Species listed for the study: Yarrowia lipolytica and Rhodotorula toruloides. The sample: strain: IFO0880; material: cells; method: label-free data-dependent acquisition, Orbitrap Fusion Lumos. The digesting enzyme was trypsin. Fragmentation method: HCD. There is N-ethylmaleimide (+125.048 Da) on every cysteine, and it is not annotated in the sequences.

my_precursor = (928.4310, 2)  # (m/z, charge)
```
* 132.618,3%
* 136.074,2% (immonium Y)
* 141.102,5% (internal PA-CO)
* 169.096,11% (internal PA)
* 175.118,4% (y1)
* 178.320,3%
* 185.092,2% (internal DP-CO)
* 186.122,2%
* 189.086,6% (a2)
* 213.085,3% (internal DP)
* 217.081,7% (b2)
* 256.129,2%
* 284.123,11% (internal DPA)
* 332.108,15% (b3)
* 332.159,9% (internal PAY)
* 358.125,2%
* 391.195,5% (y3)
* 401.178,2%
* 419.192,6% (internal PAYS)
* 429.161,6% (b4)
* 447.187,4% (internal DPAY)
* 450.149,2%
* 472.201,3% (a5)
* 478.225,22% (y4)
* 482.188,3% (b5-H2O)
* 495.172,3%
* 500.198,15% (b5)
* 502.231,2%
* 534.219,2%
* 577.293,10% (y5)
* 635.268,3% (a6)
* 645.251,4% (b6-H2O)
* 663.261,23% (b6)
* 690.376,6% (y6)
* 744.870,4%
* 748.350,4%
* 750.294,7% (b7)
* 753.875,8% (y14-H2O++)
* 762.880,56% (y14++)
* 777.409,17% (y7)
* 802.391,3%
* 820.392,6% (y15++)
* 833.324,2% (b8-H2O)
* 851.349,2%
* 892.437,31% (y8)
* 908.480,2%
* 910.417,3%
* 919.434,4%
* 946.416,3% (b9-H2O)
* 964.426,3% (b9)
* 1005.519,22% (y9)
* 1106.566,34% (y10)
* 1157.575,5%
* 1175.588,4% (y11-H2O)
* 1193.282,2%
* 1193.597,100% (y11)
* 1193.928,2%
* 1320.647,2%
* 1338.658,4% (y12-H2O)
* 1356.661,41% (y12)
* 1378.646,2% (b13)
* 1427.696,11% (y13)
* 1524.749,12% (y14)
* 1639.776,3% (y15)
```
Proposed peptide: SEDPAYSTLDSLVSSER, 0.99
Formula: C77H122N20O33
Intensity explained: 91%
Cleavages seen: 14 of 16
Protein match: Mannosyltransferase (FGENESH: predicted gene_15.192, A0A0K3CRE4)
Order taken from the database: S1-E2, S15-E16